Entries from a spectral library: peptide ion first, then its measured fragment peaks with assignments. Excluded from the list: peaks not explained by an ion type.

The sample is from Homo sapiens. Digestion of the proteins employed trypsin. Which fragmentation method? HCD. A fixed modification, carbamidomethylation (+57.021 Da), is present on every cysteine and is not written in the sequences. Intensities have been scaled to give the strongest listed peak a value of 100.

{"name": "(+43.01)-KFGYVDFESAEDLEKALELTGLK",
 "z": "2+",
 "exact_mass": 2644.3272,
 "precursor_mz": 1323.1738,
 "ions": [[129.1021, 50.2, "y1-H2O"], [130.0859, 11.7, "y1-NH3"], [136.0756, 38.9, "imm. Y"], [147.1126, 16.6, "y1"], [260.1963, 12.3, "y2"], [301.1656, 11.9, "b2-H2O"], [317.2181, 52.3, "y3"], [319.1761, 14.0, "b2"], [359.1718, 18.6, "b3-NH3"], [368.1602, 61.1, "int(FGY)"], [376.1969, 13.5, "b3"], [392.1442, 14.9, "int(DFE)"], [418.2654, 100.0, "y4"], [435.1854, 13.1, "int(GYVD)"], [442.2654, 11.8, "int(LEKA)"], [467.2279, 23.1, "int(FGYV)"], [511.2657, 13.7, "a4"], [522.2341, 52.6, "b4-NH3"], [531.3489, 72.8, "y5"], [539.2599, 11.3, "b4"], [621.3030, 45.1, "b5-NH3"], [642.3782, 13.0, "y6-H2O"], [660.3907, 48.3, "y6"], [736.3294, 32.9, "b6-NH3"], [753.3550, 20.6, "b6"], [773.4752, 48.7, "y7"], [826.5036, 13.6, "y8-H2O"], [844.5124, 70.1, "y8"], [972.6068, 56.1, "y9"], [1012.4423, 13.2, "b8-NH3"], [1054.0338, 11.4, "y19²⁺"], [1101.6482, 29.6, "y10"], [1214.7352, 43.3, "y11"], [1237.6116, 11.3, "y22²⁺"], [1314.6592, 37.7, "p-NH3²⁺"], [1329.7618, 29.0, "y12"], [1414.5792, 14.1, "b12-NH3"], [1440.7860, 11.2, "y13-H2O"], [1458.8008, 40.7, "y13"], [1529.8359, 36.5, "y14"], [1616.8730, 63.8, "y15"], [1728.8893, 12.6, "y16-NH3"], [1745.9161, 31.5, "y16"], [1892.9841, 28.2, "y17"]]}
Match probability: 0.99

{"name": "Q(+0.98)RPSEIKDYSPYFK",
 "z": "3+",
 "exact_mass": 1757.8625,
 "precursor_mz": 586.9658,
 "ions": [[120.0825, 24.0, "imm. F"], [129.1035, 100.0, "y1-H2O"], [130.0876, 6.7, "y1-NH3"], [136.0770, 22.3, "imm. Y"], [147.1142, 24.1, "y1"], [185.0936, 5.4, "int(PS)"], [244.1308, 3.5, "int(KD)"], [251.1048, 6.3, "int(YS)"], [269.1262, 5.7, "b2-NH3"], [286.1528, 8.8, "b2"], [294.1848, 28.2, "y2"], [408.1972, 5.0, "int(PYF)"], [457.2535, 5.9, "y3"], [469.2486, 14.1, "b8-H2O²⁺"], [470.2390, 5.7, "b4"], [478.2488, 15.1, "b8²⁺"], [515.7545, 5.7, "y8-NH3²⁺"], [524.2680, 23.8, "y8²⁺"], [554.3010, 32.1, "y4"], [571.2866, 18.0, "a5"], [580.8071, 7.9, "y9²⁺"], [580.9586, 9.2, "p-H2O³⁺"], [599.2839, 96.8, "b5"], [603.3004, 15.7, "b10²⁺"], [641.3351, 22.8, "y5"], [712.3670, 47.5, "b6"], [804.3973, 18.8, "y6"], [840.4657, 8.5, "b7"], [919.4239, 62.5, "y7"], [1047.5227, 8.0, "y8"], [1048.5330, 8.3, "y8 13C"]]}
Match probability: 0.99